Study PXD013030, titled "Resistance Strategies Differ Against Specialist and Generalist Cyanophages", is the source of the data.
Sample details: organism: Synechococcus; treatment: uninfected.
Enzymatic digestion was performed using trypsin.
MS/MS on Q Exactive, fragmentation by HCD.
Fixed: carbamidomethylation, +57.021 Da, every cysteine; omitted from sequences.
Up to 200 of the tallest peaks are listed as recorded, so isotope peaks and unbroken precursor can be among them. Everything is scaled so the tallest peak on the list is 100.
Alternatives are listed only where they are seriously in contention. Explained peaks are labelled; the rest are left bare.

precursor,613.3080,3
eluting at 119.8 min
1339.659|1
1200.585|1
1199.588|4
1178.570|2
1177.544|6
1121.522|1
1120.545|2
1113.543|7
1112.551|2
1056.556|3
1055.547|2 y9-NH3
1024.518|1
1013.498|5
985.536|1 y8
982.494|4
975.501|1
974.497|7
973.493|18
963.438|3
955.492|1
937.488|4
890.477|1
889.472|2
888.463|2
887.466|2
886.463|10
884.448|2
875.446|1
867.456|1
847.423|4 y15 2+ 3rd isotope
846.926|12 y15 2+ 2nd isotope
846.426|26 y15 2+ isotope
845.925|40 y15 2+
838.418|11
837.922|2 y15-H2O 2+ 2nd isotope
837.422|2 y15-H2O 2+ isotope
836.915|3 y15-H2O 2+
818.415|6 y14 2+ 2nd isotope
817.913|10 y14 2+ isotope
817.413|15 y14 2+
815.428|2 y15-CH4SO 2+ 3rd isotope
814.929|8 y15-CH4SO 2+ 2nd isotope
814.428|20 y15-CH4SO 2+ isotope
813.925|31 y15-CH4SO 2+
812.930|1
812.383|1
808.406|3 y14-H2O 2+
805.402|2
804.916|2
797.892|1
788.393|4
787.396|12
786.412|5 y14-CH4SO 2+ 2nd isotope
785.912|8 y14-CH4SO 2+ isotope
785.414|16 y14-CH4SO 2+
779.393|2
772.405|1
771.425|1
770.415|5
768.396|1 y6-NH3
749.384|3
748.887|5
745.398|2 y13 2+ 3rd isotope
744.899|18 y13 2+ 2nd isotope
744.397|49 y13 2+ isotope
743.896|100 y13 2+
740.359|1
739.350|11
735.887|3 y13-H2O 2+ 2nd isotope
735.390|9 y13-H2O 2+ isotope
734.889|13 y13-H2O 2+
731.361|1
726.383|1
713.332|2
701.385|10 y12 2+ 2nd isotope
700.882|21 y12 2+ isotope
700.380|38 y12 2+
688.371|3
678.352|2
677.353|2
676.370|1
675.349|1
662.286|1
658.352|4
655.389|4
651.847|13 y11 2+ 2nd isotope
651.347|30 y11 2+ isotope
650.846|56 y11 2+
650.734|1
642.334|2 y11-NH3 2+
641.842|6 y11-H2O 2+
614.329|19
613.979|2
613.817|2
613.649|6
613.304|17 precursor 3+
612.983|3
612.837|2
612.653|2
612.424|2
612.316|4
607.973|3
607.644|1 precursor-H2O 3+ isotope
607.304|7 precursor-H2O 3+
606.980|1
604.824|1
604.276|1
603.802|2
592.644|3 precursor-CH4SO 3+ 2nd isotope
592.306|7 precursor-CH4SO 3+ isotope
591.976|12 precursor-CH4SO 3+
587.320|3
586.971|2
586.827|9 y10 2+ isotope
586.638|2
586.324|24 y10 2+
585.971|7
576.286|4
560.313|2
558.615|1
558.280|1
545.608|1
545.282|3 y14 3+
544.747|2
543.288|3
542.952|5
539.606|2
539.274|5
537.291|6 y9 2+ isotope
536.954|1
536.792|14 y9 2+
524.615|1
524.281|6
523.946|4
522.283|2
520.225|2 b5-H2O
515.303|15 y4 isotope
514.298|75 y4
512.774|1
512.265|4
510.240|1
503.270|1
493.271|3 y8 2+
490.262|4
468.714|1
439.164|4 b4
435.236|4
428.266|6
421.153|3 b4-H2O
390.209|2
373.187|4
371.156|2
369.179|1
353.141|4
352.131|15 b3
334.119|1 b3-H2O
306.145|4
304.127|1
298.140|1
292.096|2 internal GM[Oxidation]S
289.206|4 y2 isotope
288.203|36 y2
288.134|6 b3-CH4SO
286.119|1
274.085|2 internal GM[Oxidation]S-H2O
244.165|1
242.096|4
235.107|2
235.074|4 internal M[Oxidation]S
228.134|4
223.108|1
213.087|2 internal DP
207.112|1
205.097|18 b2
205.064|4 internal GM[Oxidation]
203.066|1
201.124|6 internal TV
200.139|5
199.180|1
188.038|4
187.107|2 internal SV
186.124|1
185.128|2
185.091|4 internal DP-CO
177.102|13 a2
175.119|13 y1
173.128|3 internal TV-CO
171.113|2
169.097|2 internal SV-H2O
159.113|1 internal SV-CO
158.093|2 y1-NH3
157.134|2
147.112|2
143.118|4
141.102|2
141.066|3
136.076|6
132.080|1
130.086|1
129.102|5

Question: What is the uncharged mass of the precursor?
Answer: That works out to 1836.902 Da: (m/z − 1.00728) × 3.

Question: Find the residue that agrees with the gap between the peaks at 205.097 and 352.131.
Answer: Observed 147.034, residue mass 147.035, matched to methionine (M) with oxidation.

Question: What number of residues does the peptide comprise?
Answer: It contains 16 residues.

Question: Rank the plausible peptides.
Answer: FGM[Oxidation]SVEVSTVRDPELR - 0.99